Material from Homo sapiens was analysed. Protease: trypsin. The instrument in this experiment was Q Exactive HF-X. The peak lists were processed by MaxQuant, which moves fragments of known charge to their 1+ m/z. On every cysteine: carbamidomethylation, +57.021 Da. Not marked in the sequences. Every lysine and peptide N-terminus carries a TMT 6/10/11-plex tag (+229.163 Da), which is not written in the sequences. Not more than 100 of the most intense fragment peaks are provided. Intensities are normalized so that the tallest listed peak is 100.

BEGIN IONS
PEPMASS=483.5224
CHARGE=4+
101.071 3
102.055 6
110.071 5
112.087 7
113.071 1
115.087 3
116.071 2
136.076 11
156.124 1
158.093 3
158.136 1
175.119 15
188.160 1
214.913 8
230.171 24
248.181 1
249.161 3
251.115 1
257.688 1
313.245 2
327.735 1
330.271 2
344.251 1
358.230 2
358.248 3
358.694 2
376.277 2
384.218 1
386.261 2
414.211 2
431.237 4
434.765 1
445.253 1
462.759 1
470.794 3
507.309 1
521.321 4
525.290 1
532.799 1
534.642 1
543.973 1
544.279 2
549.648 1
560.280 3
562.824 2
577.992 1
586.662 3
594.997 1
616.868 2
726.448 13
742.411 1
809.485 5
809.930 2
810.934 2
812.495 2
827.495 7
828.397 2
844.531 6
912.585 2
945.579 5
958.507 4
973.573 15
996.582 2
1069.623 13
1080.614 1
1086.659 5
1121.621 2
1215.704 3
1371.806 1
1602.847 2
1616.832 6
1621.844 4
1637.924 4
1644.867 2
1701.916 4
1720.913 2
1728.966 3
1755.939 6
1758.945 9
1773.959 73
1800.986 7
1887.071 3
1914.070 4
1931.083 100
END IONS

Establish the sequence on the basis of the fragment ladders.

The precursor m/z of 483.5224 at charge 4+ translates to a neutral mass of 1930.060 Da.

y ladder (C-terminus first), start = water + proton (19.018):
y1 175.119: +156.101 = R
y3 431.237: +256.118 = a gap consistent with Q + Q
y4 560.280: +129.043 = E
y(n) 958.507: +398.227 = a stretch of undetermined residues
MH+ exceeds the last y ion by 972.56, corresponding to a stretch of undetermined residues

b series read N-terminus first; origin at a proton (1.007):
b1 358.230: +357.223 = Q with the terminal +229.16
b3 844.531: +486.301 = perhaps E + K(+229.16) (order unknown)
b4 973.573: +129.042 = E
b5 1086.659: +113.086 = L/I
b6 1215.704: +129.045 = E
b7 1371.806: +156.102 = R

These singly charged ions give only part of the sequence: Q<486.301>ELERE<256.118>R. L stands for leucine or isoleucine, which have the same mass.

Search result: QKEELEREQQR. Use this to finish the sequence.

The gap of 486.301 is K[+229.1629]E, calculated 486.300.
The gap of 256.118 is QQ, calculated 256.117.
Its calculated mass is 1930.064 Da, and the precursor gives 1930.060.

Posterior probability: 99%
Ions assigned: 175.119 y1+, 431.237 y3+, 560.280 y4+, 358.694 y5++, 958.507 y7+, 544.279 y8++, 525.290 y10+++, 358.230 b1+, 358.248 b2++, 844.531 b3+, 973.573 b4+, 1086.659 b5+, 1215.704 b6+, 1371.806 b7+, 158.093 y1-NH3+, 414.211 y3-NH3+, 828.397 y6-NH3+, 1069.623 b5-NH3+, 742.411 b8-NH3++, 945.579 a4+, 1931.083 p+, 101.071 imm(Q), 102.055 imm(E), 112.087 imm(R-NH3), 230.171 intact tag